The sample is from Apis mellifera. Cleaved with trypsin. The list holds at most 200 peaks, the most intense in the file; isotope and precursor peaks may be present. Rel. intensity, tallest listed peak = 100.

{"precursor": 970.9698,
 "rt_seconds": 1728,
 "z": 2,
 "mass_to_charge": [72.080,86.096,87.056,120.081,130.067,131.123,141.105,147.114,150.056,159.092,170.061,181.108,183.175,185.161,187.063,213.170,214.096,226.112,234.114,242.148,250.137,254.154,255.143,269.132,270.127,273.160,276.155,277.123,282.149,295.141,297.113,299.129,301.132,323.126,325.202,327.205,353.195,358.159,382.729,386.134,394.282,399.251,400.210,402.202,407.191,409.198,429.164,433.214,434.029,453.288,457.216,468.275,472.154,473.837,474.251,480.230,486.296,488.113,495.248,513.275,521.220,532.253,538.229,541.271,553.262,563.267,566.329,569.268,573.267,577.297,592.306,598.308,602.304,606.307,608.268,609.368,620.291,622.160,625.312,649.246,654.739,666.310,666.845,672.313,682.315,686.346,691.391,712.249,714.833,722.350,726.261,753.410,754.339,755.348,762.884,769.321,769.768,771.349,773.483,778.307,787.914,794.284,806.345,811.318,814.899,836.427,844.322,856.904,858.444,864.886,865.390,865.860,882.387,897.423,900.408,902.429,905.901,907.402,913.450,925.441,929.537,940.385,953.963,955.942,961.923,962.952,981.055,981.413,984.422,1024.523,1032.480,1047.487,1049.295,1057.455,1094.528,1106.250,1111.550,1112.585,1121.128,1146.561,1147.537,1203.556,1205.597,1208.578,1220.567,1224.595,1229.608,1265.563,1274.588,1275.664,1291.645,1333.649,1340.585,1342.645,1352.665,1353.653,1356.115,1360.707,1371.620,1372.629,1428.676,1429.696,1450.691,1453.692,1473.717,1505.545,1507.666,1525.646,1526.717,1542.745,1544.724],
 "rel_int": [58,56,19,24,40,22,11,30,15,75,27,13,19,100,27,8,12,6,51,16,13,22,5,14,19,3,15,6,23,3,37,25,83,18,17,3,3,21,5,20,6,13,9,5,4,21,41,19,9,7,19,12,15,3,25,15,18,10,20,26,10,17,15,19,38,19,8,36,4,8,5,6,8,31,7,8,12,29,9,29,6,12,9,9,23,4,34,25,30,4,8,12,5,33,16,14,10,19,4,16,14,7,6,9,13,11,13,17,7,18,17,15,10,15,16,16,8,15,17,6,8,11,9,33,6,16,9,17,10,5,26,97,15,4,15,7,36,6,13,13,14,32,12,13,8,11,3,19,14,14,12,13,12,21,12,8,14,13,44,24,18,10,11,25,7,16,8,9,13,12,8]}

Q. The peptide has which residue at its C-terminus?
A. Lysine, symbol K.

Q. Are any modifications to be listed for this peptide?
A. None.

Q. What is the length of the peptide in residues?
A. Number of residues: 17.

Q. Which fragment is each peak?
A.
- y1, 147.114
- y4, 495.248
- y6, 771.349
- y7, 900.408
- y8, 1047.487
- y9, 1146.561
- y10, 1203.556
- y10²⁺, 602.304
- y11, 1274.588
- y12, 1371.620
- y12²⁺, 686.346
- y13, 1428.676
- y13²⁺, 714.833
- y14, 1542.745
- y15²⁺, 864.886
- b3, 399.251
- b4, 513.275
- y5-H2O, 606.307
- y6-NH3, 754.339
- y7-H2O, 882.387
- y14-NH3, 1525.646
- y14-H2O²⁺, 762.884
- y16-NH3²⁺, 905.901
- b5-NH3, 553.262
- b10-NH3, 1024.523
- a2, 185.161
- internal GPA, 226.112
- internal VWNG, 457.216
- internal FENF, 538.229
- imm V, 72.080
- imm L/I, 86.096
- imm N, 87.056
- imm F, 120.081
- imm W, 159.092
- y15²⁺ isotope, 865.390
- y12 isotope, 1372.629
- y13 isotope, 1429.696

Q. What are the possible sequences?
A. IVWNGPAGVFEFENFSK
Certainty: fairly high
Lower-ranked matches: n/a

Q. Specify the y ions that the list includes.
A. y1, y4, y6, y7, y8, y9, y10, y11, y12, y13, y14 and y15.